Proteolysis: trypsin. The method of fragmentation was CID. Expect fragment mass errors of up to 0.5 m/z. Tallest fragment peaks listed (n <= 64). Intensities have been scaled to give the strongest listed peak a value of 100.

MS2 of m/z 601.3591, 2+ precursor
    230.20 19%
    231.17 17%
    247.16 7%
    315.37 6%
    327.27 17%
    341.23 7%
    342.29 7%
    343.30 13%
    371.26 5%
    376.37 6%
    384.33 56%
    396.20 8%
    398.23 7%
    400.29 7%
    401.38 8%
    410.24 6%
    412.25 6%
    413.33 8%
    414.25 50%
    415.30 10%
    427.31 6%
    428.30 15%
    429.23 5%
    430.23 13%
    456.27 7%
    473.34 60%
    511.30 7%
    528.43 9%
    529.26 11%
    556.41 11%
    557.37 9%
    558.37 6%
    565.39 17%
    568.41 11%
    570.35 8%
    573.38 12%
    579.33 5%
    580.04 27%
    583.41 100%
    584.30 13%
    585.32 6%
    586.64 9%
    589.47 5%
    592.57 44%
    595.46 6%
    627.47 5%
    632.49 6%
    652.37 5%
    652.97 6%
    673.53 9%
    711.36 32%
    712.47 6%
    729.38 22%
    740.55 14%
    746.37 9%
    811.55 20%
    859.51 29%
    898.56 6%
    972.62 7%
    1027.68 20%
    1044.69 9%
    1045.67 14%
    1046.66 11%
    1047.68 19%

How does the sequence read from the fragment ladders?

At charge 2+, a precursor m/z of 601.3591 gives a neutral mass of 1200.704 Da.

Start at 19.018 (water plus a proton) and follow the y series from the C-terminus:
y 632.49: +613.47 = an unresolved gap
y 746.37: +113.88 = N
y 859.51: +113.14 = L/I
End of the y ladder to MH+: 342.20 = L/I with the terminal +229.16

b fragments, read from the N-terminus, starting with one proton (1.007):
b1 343.30: +342.29 = L/I with the terminal +229.16
b2 456.27: +112.97 = L/I
b3 570.35: +114.08 = N
b4 627.47: +57.12 = G
b5 740.55: +113.08 = L/I
b6 811.55: +71.00 = A
b7 898.56: +87.01 = S
b8 1027.68: +129.12 = E
Gap between the last b ion and the whole peptide (MH+, less water): 156.02 = R

(+229.16)-ILNGLASER, calculated mass 1200.703 Da, is the peptide that was matched. The steps do not tell L from I, so the letters chosen there are not shown by the ladders.

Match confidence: 99%
Assignments:
m/z 315.37: a1
m/z 343.30: b1
m/z 428.30: a2
m/z 430.23: y8²⁺
m/z 456.27: b2
m/z 570.35: b3
m/z 592.57: precursor-H2O²⁺
m/z 627.47: b4
m/z 632.49: y6
m/z 729.38: y7-NH3
m/z 740.55: b5
m/z 746.37: y7
m/z 811.55: b6
m/z 859.51: y8
m/z 898.56: b7
m/z 1027.68: b8